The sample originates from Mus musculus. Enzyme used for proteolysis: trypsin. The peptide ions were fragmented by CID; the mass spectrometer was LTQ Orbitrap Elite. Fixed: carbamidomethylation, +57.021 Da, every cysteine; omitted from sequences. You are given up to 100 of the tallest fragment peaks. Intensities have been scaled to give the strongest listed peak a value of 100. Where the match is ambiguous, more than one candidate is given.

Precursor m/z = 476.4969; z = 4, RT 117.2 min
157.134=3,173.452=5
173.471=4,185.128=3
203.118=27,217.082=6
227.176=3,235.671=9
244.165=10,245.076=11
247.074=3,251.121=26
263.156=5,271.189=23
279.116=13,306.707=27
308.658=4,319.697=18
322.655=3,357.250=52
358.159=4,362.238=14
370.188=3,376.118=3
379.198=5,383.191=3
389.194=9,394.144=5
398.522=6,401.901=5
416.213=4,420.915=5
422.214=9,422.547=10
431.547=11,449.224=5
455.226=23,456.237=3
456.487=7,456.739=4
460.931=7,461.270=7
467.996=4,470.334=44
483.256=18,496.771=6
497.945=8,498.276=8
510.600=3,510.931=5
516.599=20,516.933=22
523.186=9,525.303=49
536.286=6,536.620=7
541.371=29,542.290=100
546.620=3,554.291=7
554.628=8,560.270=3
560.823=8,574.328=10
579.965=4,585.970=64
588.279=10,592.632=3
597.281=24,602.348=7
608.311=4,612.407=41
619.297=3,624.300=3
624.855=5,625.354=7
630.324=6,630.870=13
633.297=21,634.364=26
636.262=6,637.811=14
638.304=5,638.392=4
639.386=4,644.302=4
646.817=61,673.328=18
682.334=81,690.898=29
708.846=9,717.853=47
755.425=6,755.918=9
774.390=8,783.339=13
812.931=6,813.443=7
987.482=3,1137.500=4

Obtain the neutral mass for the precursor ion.
In daltons, 1901.958, from (m/z − 1.00728) × 4.

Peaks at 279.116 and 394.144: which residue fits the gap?
Gap of 115.028 observed, consistent with residue mass 115.027 for aspartate (D).

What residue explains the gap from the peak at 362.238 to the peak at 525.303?
The gap is 163.065, which matches tyrosine (Y), residue mass 163.063.

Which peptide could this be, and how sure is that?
{"FMDELFKPQELYSKK": "99%"}

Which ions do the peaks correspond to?
a2 = 251.121 | y4 2+ = 263.156 | b2 = 279.116 | y5 2+ = 319.697 | internal DEL = 358.159 | y3 = 362.238 | internal MDE = 376.118 | internal YSK = 379.198 | b3 = 394.144 | y11 3+ = 460.931 | y11 3+ 13C = 461.270 | internal KPQE = 483.256 | y8 2+ = 496.771 | b4 = 523.186 | y4 = 525.303 | y13 3+ = 542.290 | b9-NH3 2+ = 560.270 | y9 2+ = 560.823 | y14 3+ = 585.970 | y10-H2O 2+ = 625.354 | b10 2+ = 633.297 | y10 2+ = 634.364 | b5 = 636.262 | y5 = 638.392 | y11 2+ = 690.898 | y12 2+ = 755.425 | b6 = 783.339 | y13 2+ = 812.931
Looks chimeric with: EHYTLIDHSPVAAILPK, charge 4, m/z 476.76; its peaks: y2 = 244.165 | y3 = 357.250 | y4 = 470.334 | y5 = 541.371 | y6 = 612.407 | b5 = 644.302